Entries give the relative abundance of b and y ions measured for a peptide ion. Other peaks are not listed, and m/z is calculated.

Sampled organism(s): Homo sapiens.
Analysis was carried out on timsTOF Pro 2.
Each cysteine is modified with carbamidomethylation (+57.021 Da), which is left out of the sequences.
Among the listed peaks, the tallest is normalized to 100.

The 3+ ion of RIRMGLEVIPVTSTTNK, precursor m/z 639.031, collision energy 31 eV
362.203	58	y3
463.251	64	y4
478.279	88	b8(2+)
534.821	100	b9(2+)
550.283	32	y5
583.347	86	b10(2+)
632.882	69	b11(2+)
683.405	82	b12(2+)
726.921	47	b13(2+)
750.399	74	y7
777.445	51	b14(2+)
827.969	66	b15(2+)
847.452	49	y8
856.482	42	b7
879.993	28	y16(2+)
1059.604	43	y10
1068.635	50	b9

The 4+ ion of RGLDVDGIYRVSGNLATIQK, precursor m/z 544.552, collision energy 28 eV
328.672	89	b6(2+)
388.255	24	y3
442.241	100	b4
489.303	54	y4
515.798	47	y10(2+)
541.309	54	b5
560.340	69	y5
573.307	42	b10(2+)
622.841	71	b11(2+)
656.336	71	b6
666.357	28	b12(2+)
675.380	22	y12(2+)
694.868	54	b13(2+)
713.358	20	b7
731.922	51	y13(2+)
751.889	87	b14(2+)
760.433	24	y14(2+)
808.431	54	b15(2+)
817.947	39	y15(2+)
844.489	17	y8
894.474	56	b17(2+)
1010.047	42	y19(2+)

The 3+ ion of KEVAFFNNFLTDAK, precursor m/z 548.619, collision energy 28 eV
218.150	34	y2
258.145	21	b2
333.177	12	y3
357.213	23	b3
428.250	30	b4
434.225	72	y4
475.740	21	b8(2+)
535.269	21	y9(2+)
547.309	100	y5
549.274	23	b9(2+)
575.319	64	b5
694.377	36	y6
722.387	38	b6
749.372	10	b13(2+)
808.420	40	y7
836.430	7	b7
922.463	31	y8
950.473	20	b8
1069.531	9	y9
1097.542	11	b9

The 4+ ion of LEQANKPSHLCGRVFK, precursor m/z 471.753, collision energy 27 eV
294.181	40	y2
371.193	73	b3
508.777	100	y8(2+)
552.293	15	y9(2+)
600.819	67	y10(2+)
606.372	31	y5
664.866	5	y11(2+)
721.888	92	y12(2+)
746.378	12	b13(2+)
757.406	47	y13(2+)
766.403	46	y6
879.487	29	y7
1200.631	27	y10

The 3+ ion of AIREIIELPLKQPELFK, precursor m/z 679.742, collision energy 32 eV
407.265	64	y3
445.261	60	y7(2+)
470.272	27	b4
536.308	75	y4
550.329	58	y9(2+)
583.356	64	b5
606.871	33	y10(2+)
633.361	100	y5
696.440	52	b6
761.419	64	y6
815.980	73	b14(2+)
825.483	48	b7
889.514	66	y7
938.567	57	b8
1002.598	38	y8
1099.651	48	y9
1148.704	15	b10

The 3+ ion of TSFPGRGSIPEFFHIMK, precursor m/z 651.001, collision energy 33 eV
391.237	43	y3
411.720	50	y6(2+)
524.768	100	y8(2+)
528.296	13	y4
581.310	85	y9(2+)
624.826	54	y10(2+)
646.331	48	b6
653.337	43	y11(2+)
675.365	42	y5
703.352	32	b7
780.883	28	b14(2+)
790.384	43	b8
808.424	94	y14(2+)
822.433	48	y6
881.958	23	y15(2+)
903.468	33	b9
925.475	49	y16(2+)
951.476	35	y7
1000.521	21	b10
1048.528	19	y8
1129.564	43	b11
1423.700	19	b13

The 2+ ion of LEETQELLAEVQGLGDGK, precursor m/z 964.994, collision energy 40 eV
243.134	99	b2
376.183	100	y4
489.267	60	y5
546.288	60	y6
601.283	53	b5
674.347	31	y7
730.325	44	b6
902.458	43	y9
956.494	79	b8
973.495	43	y10
1027.531	98	b9
1086.579	54	y11
1156.573	37	b10
1328.706	78	y13

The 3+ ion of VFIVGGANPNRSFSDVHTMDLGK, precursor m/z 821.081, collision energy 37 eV
317.218	57	y3
360.228	48	b3
432.245	69	y4
459.297	35	b4
508.247	100	y9(2+)
644.377	40	b7
668.814	86	y12(2+)
781.392	90	b15(2+)
973.463	54	y18(2+)
1001.974	73	y19(2+)
1051.508	22	y20(2+)
1102.520	33	y10
1181.584	39	y22(2+)
1336.620	30	y12

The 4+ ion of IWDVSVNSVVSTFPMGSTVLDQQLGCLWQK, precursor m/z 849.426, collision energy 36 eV
300.171	32	b2
415.198	52	b3
452.739	43	y7(2+)
461.251	39	y3
514.266	13	b4
516.768	69	y8(2+)
574.335	55	y4
601.298	31	b5
638.311	48	y10(2+)
700.366	60	b6
734.365	41	y5
791.387	63	y6
814.409	38	b7
838.427	35	y14(2+)
901.441	14	b8
904.471	33	y7
980.985	100	y17(2+)
1000.510	35	b9
1032.530	19	y8
1054.519	43	y18(2+)
1099.578	41	b10
1105.043	35	y19(2+)
1148.559	75	y20(2+)
1160.588	21	y9
1186.610	50	b11
1247.627	41	y22(2+)
1275.615	36	y10
1287.658	24	b12
1291.143	37	y23(2+)